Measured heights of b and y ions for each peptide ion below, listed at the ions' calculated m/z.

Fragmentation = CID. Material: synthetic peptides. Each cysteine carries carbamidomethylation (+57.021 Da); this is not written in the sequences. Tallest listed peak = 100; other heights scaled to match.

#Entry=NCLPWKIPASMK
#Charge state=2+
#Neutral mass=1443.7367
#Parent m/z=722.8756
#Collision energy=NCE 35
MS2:
	275.08: 18% <b2>
	278.15: 2% <y2>
	365.19: 4% <y3>
	388.16: 23% <b3>
	400.20: 1% <b6++>
	436.22: 2% <y4>
	456.74: 1% <b7++>
	480.77: 1% <y8++>
	485.22: 2% <b4>
	505.27: 1% <b8++>
	529.30: 8% <y9++>
	533.28: 38% <y5>
	584.30: 2% <b10++>
	585.84: 14% <y10++>
	646.36: 13% <y6>
	649.82: 2% <b11++>
	665.85: 9% <y11++>
	671.30: 3% <b5>
	774.45: 7% <y7>
	799.39: 3% <b6>
	912.48: 23% <b7>
	960.53: 6% <y8>
	1009.53: 1% <b8>
	1057.59: 100% <y9>
	1080.57: 3% <b9>
	1167.60: 3% <b10>
	1170.67: 9% <y10>
	1298.64: 3% <b11>
	1330.70: 1% <y11>
$$$$

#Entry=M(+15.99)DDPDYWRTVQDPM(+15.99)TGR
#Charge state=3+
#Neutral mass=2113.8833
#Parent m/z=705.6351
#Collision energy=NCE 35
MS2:
	232.14: 1% <y2>
	263.07: 7% <b2>
	289.14: 2% <y5++>
	333.19: 1% <y3>
	378.10: 15% <b3>
	410.68: 3% <y7++>
	460.22: 1% <y8++>
	475.15: 1% <b4>
	480.22: 1% <y4>
	548.21: 3% <b8++>
	577.28: 26% <y5>
	588.79: 8% <y10++>
	590.18: 7% <b5>
	598.74: 8% <b9++>
	648.27: 16% <b10++>
	681.83: 14% <y11++>
	692.30: 6% <y6>
	753.24: 5% <b6>
	763.36: 15% <y12++>
	769.81: 6% <b12++>
	818.34: 1% <b13++>
	820.36: 25% <y7>
	869.40: 100% <y14++>
	891.86: 1% <b14++>
	919.43: 1% <y8>
	926.92: 13% <y15++>
	939.32: 3% <b7>
	942.38: 1% <b15++>
	984.43: 10% <y16++>
	1020.48: 2% <y9>
	1095.42: 1% <b8>
	1176.58: 1% <y10>
	1196.47: 1% <b9>
	1295.54: 2% <b10>
	1423.59: 1% <b11>
	1538.62: 1% <b12>
$$$$

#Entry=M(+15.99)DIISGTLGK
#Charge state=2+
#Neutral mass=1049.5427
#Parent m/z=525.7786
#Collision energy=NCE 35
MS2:
	204.13: 4% <y2>
	238.15: 1% <y5++>
	263.07: 30% <b2>
	317.22: 4% <y3>
	338.21: 1% <y7++>
	376.15: 70% <b3>
	394.75: 1% <y8++>
	418.27: 2% <y4>
	452.26: 1% <y9++>
	475.29: 15% <y5>
	489.24: 20% <b4>
	562.32: 52% <y6>
	576.27: 4% <b5>
	633.29: 1% <b6>
	675.40: 100% <y7>
	734.34: 2% <b7>
	788.49: 23% <y8>
	847.42: 3% <b8>
	903.51: 4% <y9>
	904.44: 4% <b9>
$$$$

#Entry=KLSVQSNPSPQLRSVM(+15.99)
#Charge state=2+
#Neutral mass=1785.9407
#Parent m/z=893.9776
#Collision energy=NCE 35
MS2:
	265.12: 1% <y2>
	329.22: 1% <b3>
	352.15: 1% <y3>
	428.29: 5% <b4>
	467.24: 1% <y8++>
	471.26: 1% <b9++>
	508.25: 10% <y4>
	556.35: 4% <b5>
	572.79: 1% <y10++>
	616.31: 2% <y11++>
	621.34: 6% <y5>
	640.35: 1% <b12++>
	643.38: 6% <b6>
	680.34: 2% <y12++>
	718.40: 9% <b13++>
	729.87: 8% <y13++>
	749.40: 3% <y6>
	757.42: 23% <b7>
	761.92: 9% <b14++>
	773.39: 4% <y14++>
	811.45: 75% <b15++>
	846.45: 33% <y7>
	854.47: 6% <b8>
	933.48: 8% <y8>
	941.51: 11% <b9>
	1030.54: 100% <y9>
	1038.56: 2% <b10>
	1144.58: 15% <y10>
	1166.62: 5% <b11>
	1231.61: 24% <y11>
	1279.70: 8% <b12>
	1359.67: 15% <y12>
	1435.80: 2% <b13>
	1458.74: 5% <y13>
	1522.83: 1% <b14>
	1545.77: 6% <y14>
	1658.85: 2% <y15>
$$$$

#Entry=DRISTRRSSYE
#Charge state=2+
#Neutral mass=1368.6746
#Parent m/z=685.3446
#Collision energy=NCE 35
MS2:
	272.14: 1% <b2>
	287.15: 1% <b5++>
	311.12: 1% <y2>
	365.20: 1% <b6++>
	385.22: 2% <b3>
	399.20: 1% <y6++>
	443.25: 11% <b7++>
	472.25: 4% <b4>
	485.19: 1% <y4>
	486.77: 2% <b8++>
	493.24: 1% <y8++>
	530.29: 5% <b9++>
	573.30: 8% <b5>
	611.82: 100% <b10++>
	627.83: 75% <y10++>
	641.29: 6% <y5>
	729.40: 2% <b6>
	797.39: 2% <y6>
	885.50: 1% <b7>
	898.44: 7% <y7>
	972.53: 1% <b8>
	985.47: 1% <y8>
	1098.55: 3% <y9>
	1222.63: 2% <b10>
$$$$

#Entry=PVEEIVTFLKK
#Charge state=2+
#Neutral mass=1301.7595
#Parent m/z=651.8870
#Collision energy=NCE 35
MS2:
	197.13: 8% <b2>
	275.21: 4% <y2>
	318.71: 1% <y5++>
	326.17: 16% <b3>
	368.24: 1% <y6++>
	388.29: 6% <y3>
	424.78: 2% <y7++>
	455.21: 29% <b4>
	489.31: 3% <y8++>
	535.36: 21% <y4>
	553.83: 9% <y9++>
	568.30: 22% <b5>
	603.36: 19% <y10++>
	636.41: 37% <y5>
	667.37: 10% <b6>
	735.48: 55% <y6>
	768.41: 9% <b7>
	848.56: 39% <y7>
	915.48: 10% <b8>
	977.60: 38% <y8>
	1028.57: 15% <b9>
	1106.65: 100% <y9>
	1156.66: 7% <b10>
	1205.71: 6% <y10>
$$$$

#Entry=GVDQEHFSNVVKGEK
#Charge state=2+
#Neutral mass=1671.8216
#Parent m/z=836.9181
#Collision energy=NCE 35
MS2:
	272.12: 2% <b3>
	276.16: 2% <y2>
	333.18: 40% <y3>
	400.18: 3% <b4>
	407.18: 1% <b7++>
	461.27: 26% <y4>
	504.28: 1% <y9++>
	529.23: 8% <b5>
	557.25: 4% <b10++>
	560.34: 28% <y5>
	572.81: 16% <y10++>
	606.79: 3% <b11++>
	637.33: 7% <y11++>
	659.41: 10% <y6>
	666.28: 41% <b6>
	670.83: 2% <b12++>
	699.34: 15% <b13++>
	701.36: 49% <y12++>
	758.87: 66% <y13++>
	763.87: 97% <b14++>
	773.45: 49% <y7>
	808.41: 7% <y14++>
	813.35: 54% <b7>
	860.48: 60% <y8>
	900.38: 14% <b8>
	1007.55: 77% <y9>
	1014.43: 13% <b9>
	1113.50: 57% <b10>
	1144.61: 84% <y10>
	1212.56: 100% <b11>
	1273.65: 21% <y11>
	1340.66: 39% <b12>
	1397.68: 4% <b13>
	1401.71: 1% <y12>
	1516.74: 1% <y13>
	1526.72: 8% <b14>
$$$$

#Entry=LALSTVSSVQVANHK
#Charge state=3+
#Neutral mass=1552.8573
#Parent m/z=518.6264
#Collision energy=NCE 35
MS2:
	147.11: 1% <y1>
	185.13: 10% <b2>
	235.13: 4% <y4++>
	284.17: 1% <y2>
	298.21: 4% <b3>
	348.69: 1% <y6++>
	385.24: 19% <b4>
	398.21: 2% <y3>
	398.23: 2% <y7++>
	469.25: 4% <y4>
	485.26: 14% <y9++>
	486.29: 9% <b5>
	534.79: 7% <y10++>
	568.32: 1% <y5>
	585.32: 31% <y11++>
	585.36: 31% <b6>
	628.83: 34% <y12++>
	672.39: 2% <b7>
	685.38: 100% <y13++>
	696.38: 5% <y6>
	720.89: 21% <y14++>
	759.42: 2% <b8>
	795.45: 1% <y7>
	882.48: 1% <y8>
	969.51: 1% <y9>
	1156.66: 1% <b12>
$$$$